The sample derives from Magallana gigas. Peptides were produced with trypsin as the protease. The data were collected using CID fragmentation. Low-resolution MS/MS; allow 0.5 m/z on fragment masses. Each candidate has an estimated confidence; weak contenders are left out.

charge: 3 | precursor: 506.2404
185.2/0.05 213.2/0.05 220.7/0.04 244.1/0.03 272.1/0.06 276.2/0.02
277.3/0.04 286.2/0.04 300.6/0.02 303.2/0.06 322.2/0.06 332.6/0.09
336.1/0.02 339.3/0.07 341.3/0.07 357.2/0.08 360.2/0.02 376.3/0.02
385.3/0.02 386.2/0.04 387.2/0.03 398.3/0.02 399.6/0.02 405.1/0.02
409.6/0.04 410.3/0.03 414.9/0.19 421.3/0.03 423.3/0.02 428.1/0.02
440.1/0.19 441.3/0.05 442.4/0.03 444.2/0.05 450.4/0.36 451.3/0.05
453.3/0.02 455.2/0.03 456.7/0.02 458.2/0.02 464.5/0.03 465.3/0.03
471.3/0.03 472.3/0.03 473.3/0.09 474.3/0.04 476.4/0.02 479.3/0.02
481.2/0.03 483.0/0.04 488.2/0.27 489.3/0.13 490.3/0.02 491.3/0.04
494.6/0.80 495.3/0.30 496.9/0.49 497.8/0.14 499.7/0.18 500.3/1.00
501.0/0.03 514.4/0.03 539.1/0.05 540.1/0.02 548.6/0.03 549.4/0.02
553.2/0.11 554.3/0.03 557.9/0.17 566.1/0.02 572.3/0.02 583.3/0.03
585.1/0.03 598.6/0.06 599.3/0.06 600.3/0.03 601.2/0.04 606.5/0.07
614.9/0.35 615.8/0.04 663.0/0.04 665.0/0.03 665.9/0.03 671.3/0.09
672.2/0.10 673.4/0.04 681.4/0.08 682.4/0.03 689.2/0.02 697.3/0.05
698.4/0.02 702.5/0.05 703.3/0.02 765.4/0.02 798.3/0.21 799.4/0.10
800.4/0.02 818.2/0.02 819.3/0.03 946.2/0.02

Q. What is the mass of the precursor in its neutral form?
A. It is 1515.699 Da, since (m/z − 1.00728) × 3 gives that value.

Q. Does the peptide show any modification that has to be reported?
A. Yes - carbamidomethylation on C2.

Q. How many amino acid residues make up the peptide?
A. The peptide has 12 residues.

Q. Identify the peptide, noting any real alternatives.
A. QC(+57.02)NSQAFQIHQR
Estimated probability: 99%

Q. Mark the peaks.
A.
  303.2 y2
  440.1 y3
  553.2 y4
  681.4 y5
  414.9 y6 2+
  450.4 y7 2+
  557.9 y9 2+
  614.9 y10 2+
  689.2 b6
  672.2 b11 2+ or b6-NH3
  500.3 precursor-H2O 3+
  441.3 y3 iso1
  554.3 y4 iso1
  682.4 y5 iso1

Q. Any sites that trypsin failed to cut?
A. There are none.

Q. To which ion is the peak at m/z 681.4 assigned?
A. At m/z 681.4 the ion is y5, which denotes the last 5 residues (QIHQR), charge 1+.

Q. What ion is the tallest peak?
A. The ion at m/z 500.3 is precursor-H2O 3+, corresponding to the whole peptide after loss of water.

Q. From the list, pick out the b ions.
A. b6.